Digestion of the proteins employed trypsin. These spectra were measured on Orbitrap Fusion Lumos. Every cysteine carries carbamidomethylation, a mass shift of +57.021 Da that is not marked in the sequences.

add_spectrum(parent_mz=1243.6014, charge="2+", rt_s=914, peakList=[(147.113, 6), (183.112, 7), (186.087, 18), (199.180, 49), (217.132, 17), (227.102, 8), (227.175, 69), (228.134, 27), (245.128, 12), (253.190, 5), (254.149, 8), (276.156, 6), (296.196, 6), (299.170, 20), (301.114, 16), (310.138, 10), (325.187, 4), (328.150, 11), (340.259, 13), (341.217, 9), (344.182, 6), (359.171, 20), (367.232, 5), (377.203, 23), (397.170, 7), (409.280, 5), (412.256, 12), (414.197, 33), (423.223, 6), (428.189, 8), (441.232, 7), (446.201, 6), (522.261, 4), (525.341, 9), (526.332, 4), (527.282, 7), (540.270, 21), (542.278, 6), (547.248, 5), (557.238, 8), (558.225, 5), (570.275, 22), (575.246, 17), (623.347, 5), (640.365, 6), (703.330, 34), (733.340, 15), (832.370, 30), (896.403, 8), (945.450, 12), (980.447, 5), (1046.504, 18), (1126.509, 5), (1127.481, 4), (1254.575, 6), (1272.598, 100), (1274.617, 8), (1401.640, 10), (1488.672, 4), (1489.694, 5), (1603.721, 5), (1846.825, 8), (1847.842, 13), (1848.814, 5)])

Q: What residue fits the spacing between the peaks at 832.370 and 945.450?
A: Subtraction gives 113.080, which matches the residue mass of leucine or isoleucine (L/I) (113.084).

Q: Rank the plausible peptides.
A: LLINADPFNSEPETLEYYTEK
Chance of being right: 0.99

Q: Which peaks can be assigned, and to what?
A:
y10 1272.598
b2 227.175
a2 199.180
y5 703.330
internal-INAD 414.197
y6 832.370
internal-IN 228.134
y3 377.203
internal-PETLE 570.275
y4 540.270
internal-INA 299.170
internal-PFN 359.171
y8 1046.504
internal-NA 186.087
internal-PFNSE 575.246
internal-PF-CO 217.132
internal-NAD 301.114
internal-PETLEY 733.340
b3 340.259
y15 13C 1847.842
internal-LINA 412.256
y7 945.450
internal-PF 245.128
internal-PET 328.150
y11 1401.640
internal-PET-H2O 310.138
b5 525.341
internal-LIN 341.217
internal-EP 227.102
y15 1846.825
internal-PETL 441.232
b6 640.365
internal-ETL 344.182
y1 147.113
y2 276.156
internal-PFNS 446.201
y4-H2O 522.261
y12 1488.672